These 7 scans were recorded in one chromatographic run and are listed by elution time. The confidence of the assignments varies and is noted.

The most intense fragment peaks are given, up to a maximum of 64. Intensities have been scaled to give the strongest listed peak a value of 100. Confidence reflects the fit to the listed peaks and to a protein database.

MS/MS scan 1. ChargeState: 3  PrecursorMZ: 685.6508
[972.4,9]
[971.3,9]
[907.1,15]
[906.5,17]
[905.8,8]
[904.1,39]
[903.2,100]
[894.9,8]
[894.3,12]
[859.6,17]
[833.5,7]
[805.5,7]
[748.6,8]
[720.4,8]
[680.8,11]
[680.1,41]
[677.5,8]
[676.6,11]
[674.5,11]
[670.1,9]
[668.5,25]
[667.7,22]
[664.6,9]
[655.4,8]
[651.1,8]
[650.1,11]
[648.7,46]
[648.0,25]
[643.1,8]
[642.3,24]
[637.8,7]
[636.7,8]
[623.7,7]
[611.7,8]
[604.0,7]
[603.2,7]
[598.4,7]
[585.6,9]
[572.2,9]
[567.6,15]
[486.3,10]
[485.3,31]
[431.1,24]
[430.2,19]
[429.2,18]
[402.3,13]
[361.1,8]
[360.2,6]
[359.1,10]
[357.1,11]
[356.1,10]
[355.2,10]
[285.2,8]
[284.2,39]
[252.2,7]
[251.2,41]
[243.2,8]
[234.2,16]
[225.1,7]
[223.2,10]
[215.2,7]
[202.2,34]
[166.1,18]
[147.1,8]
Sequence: IHSGSFQSQVELSNDQEK + a sodium ion in place of a proton (+21.982 Da) (site open) [highly likely, 90%]
Identified fragments: 903.2 [y16 2+], 680.1 [precursor-H2O 3+], 251.2 [b2], 668.5 [b12 2+], 859.6 [y15 2+], 650.1 [y11 2+], 223.2 [a2], 147.1 [y1], 611.7 [b11 2+], 720.4 [y6], 833.5 [y7]

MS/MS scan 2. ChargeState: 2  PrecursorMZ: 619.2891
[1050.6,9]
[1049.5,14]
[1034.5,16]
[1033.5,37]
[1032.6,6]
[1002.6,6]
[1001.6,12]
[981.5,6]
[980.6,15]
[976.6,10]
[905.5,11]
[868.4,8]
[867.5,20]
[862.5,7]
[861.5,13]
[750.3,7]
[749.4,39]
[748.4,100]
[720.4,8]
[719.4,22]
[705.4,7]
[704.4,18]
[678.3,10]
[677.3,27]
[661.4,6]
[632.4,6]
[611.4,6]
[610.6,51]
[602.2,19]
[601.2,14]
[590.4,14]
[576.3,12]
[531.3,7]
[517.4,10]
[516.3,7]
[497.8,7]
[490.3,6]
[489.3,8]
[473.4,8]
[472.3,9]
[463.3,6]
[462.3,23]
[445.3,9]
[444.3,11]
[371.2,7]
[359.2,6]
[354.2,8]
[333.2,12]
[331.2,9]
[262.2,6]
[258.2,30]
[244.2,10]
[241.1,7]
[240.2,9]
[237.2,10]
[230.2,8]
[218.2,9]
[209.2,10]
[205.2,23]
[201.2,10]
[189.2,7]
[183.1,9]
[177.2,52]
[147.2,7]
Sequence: GFGN[Deamidated]IATNEDAK [highly likely, 95%]
Identified fragments: 748.4 [y7], 177.2 [a2], 610.6 [precursor-H2O 2+], 749.4 [y7 isotope], 1033.5 [y10], 677.3 [y6], 205.2 [b2], 462.3 [y4], 1034.5 [y10 isotope], 861.5 [y8], 333.2 [y3], 576.3 [y5], 905.5 [b9], 444.3 [y4-H2O], 244.2 [b3-H2O], 976.6 [y9], 201.2 [y2-NH3], 517.4 [y10 2+], 678.3 [y6 isotope], 218.2 [y2], 472.3 [b5-H2O], 862.5 [y8 isotope], 147.2 [y1], 490.3 [b5], 262.2 [b3], 359.2 [b4-H2O], 463.3 [y4 isotope]

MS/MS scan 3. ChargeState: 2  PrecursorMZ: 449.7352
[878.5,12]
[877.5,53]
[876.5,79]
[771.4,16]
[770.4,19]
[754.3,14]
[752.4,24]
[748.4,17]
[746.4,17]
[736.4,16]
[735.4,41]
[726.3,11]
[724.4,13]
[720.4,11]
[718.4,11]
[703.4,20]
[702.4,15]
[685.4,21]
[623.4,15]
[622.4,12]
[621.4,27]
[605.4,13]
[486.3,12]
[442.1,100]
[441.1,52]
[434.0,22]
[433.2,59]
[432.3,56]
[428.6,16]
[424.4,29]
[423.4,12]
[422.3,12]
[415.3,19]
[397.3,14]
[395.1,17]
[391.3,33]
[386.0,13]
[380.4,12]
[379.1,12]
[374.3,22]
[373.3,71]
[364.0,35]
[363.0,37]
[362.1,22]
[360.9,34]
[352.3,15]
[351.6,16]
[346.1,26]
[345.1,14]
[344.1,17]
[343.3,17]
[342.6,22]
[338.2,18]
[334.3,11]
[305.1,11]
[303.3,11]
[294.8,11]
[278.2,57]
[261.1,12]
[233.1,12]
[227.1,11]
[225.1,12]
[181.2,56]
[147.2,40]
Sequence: YNLLPEK + a sodium ion in place of a proton (+21.982 Da) (site open) [about even, 45%]; YNILPEK, carrying a sodium ion in place of a proton (+21.982 Da) at an undetermined site [about even, 45%]
The I/L forms fit the peaks equally well.
Identified fragments, assuming the first: 373.3 [b3-H2O], 278.2 [b2], 441.1 [precursor-H2O 2+], 735.4 [y6], 147.2 [y1], 391.3 [b3], 621.4 [y5], 752.4 [b6], 395.1 [y3], 736.4 [y6 isotope], 622.4 [y5 isotope], 486.3 [b4-H2O], 261.1 [b2-NH3], 718.4 [y6-NH3]

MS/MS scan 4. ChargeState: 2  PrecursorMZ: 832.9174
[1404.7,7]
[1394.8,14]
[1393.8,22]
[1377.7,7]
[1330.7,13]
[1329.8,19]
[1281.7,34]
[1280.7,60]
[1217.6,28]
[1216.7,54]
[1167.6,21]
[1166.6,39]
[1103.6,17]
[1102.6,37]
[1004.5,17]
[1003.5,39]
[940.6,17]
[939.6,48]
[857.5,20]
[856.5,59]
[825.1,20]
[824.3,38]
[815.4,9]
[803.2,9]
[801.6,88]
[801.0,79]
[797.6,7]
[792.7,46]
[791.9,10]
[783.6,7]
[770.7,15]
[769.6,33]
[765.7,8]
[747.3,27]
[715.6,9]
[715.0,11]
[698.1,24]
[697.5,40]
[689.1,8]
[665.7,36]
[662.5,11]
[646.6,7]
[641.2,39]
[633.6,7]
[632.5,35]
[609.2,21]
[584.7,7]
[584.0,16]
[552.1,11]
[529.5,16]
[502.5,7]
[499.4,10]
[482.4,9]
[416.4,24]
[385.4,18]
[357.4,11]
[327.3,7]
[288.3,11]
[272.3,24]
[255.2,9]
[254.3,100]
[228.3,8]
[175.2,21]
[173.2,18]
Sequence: ATVLNYM[+15.9949]SHCIQIR [highly likely, 90%]
Identified fragments: 254.3 [b3-H2O], 1280.7 [y10], 856.5 [y7], 697.5 [y11 2+], 1003.5 [y8], 1166.6 [y9], 641.2 [y10 2+], 824.3 [precursor-H2O 2+], 632.5 [y5], 1281.7 [y10 isotope], 769.6 [y6], 747.3 [y12 2+], 272.3 [b3], 416.4 [y3], 1393.8 [y11], 1167.6 [y9 isotope], 175.2 [y1], 857.5 [y7 isotope], 173.2 [b2], 385.4 [b4], 1004.5 [y8 isotope], 584.0 [y9 2+], 529.5 [y4], 770.7 [y6 isotope], 1394.8 [y11 isotope], 662.5 [b6], 288.3 [y2], 357.4 [a4], 499.4 [b5], 482.4 [b5-NH3], 502.5 [y8 2+], 633.6 [y5 isotope], 797.6 [y13 2+], 1377.7 [b12]

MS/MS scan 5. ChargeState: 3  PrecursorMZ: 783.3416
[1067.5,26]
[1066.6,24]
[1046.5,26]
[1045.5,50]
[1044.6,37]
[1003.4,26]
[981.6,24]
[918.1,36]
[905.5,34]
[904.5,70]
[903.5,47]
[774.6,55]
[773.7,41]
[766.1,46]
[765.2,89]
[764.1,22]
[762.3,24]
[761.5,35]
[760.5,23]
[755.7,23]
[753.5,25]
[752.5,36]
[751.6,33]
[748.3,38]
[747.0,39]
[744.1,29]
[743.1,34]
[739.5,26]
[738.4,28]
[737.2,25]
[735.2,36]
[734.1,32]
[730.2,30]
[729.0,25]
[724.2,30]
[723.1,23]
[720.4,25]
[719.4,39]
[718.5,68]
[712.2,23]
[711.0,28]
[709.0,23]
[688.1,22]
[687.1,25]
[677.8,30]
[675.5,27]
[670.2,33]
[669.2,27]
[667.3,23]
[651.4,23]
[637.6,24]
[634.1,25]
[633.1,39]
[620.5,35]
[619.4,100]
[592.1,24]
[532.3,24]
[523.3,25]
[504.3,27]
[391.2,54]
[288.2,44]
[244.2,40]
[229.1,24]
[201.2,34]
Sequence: GDFANAN[Deamidated]NFDNTYGQVSEDLR [less likely, 25%]; GDFANANN[Deamidated]FDNTYGQVSEDLR [less likely, 20%]; GDFANANNFDN[Deamidated]TYGQVSEDLR [less likely, 15%]; GDFANANNFDNTYGQ[Deamidated]VSEDLR [less likely, 15%]; something else [less likely, 25%]
Too few site-determining ions to place the modification firmly.
Identified fragments, assuming the first: 619.4 [y5], 718.5 [y6], 391.2 [b4], 903.5 [y8], 288.2 [y2], 719.4 [y6 isotope], 620.5 [y5 isotope], 1067.5 [b10], 1066.6 [y9], 532.3 [y4]

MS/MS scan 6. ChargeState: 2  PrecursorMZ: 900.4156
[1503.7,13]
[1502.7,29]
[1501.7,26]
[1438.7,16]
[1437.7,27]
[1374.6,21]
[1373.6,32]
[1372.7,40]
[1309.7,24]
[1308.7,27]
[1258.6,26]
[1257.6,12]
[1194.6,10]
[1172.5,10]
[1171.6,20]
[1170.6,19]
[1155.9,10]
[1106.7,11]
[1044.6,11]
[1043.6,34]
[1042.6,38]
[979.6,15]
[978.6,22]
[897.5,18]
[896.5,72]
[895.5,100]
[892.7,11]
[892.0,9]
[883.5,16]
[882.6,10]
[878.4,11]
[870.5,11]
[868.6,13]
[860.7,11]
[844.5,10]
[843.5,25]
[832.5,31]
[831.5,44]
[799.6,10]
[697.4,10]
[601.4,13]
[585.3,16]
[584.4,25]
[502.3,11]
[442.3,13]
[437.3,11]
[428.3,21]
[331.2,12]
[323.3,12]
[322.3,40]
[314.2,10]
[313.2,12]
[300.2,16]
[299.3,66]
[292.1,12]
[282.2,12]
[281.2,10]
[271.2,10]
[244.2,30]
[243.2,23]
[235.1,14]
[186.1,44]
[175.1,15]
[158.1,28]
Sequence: NALEN[Deamidated]SQFPTIM[Oxidation]DFR [more likely than not, 65%]; NALENSQ[Deamidated]FPTIM[Oxidation]DFR [less likely, 30%]
Too few site-determining ions to place the modification firmly.
Identified fragments, assuming the first: 895.5 [y7], 896.5 [y7 isotope], 299.3 [b3], 186.1 [b2], 1372.7 [y11], 322.3 [y2], 1042.6 [y8], 1373.6 [y11 isotope], 1502.7 [y12 isotope], 158.1 [a2 or y1-NH3], 1501.7 [y12], 584.4 [y4], 843.5 [y14 2+], 428.3 [b4], 1170.6 [y9], 175.1 [y1], 1257.6 [y10], 282.2 [b3-NH3], 437.3 [y3], 878.4 [y7-NH3], 271.2 [a3], 281.2 [b3-H2O], 697.4 [y5]

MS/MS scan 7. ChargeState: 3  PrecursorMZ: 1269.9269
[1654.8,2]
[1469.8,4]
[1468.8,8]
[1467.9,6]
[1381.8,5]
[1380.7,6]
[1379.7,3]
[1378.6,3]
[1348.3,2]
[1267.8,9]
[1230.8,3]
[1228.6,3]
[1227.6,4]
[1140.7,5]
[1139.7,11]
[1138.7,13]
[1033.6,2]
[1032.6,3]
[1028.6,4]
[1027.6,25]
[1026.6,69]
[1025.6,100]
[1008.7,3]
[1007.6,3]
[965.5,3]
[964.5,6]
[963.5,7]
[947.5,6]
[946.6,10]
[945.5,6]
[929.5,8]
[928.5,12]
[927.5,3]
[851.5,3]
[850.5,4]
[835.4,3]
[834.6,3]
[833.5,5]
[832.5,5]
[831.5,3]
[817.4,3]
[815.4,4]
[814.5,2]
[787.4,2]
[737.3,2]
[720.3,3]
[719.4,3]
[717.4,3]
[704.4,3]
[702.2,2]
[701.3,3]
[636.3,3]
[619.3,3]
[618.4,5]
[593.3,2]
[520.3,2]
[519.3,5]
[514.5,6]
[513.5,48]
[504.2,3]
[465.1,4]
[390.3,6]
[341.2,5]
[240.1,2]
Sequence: EQTYNTLLC[+45.9877]PQDTELQDNWSLELPPNVVEGSAR isolated at M+2 [about even, 45%]; EQTYNTLLC[+45.9877]PQDTELQDN[+0.9840]WSLELPPNVVEGSAR isolated at M+1 [less likely, 30%]; EQTYNTLLC[+45.9877]PQDTELQ[+0.9840]DNWSLELPPNVVEGSAR isolated at M+1 [less likely, 10%]; EQTYNTLLC[+45.9877]PQ[+0.9840]DTELQDNWSLELPPNVVEGSAR isolated at M+1 [less likely, 5%]
The 1 Da shift has two readings: isotope or deamidation.
Identified fragments, assuming the first: 1025.6 [y10], 1026.6 [y10 isotope], 513.5 [y10 2+], 1138.7 [y11], 928.5 [y9], 1139.7 [y11 isotope], 946.6 [b8-NH3], 1267.8 [y12], 929.5 [y9 isotope], 963.5 [b8], 1380.7 [y13], 1467.9 [y14], 947.5 [b8-NH3 isotope], 390.3 [y4], 945.5 [b8-H2O], 833.5 [b7-NH3], 341.2 [b3-H2O], 519.3 [y5], 832.5 [b7-H2O], 1381.8 [y13 isotope], 618.4 [y6], 850.5 [b7], 719.4 [b6-H2O], 1008.7 [y10-NH3], 504.2 [b4-H2O], 834.6 [b7-NH3 isotope], 831.5 [y8], 851.5 [b7 isotope], 636.3 [b5], 1007.6 [y10-H2O], 717.4 [y7], 240.1 [b2-H2O], 814.5 [y8-NH3], 737.3 [b6], 520.3 [y5 isotope]

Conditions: Plasma EVs isolated by size-exclusion chromatography, digested with PreOmics kit, analysed on EASY-nLC 1200 with Orbitrap Fusion Lumos, DDA, 90 min gradient. The sample: material: plasma extracellular vesicles. enzyme=trypsin. Instrument: Orbitrap Fusion Lumos (fragmentation by HCD). MS2 resolution: low (0.5 m/z tolerance).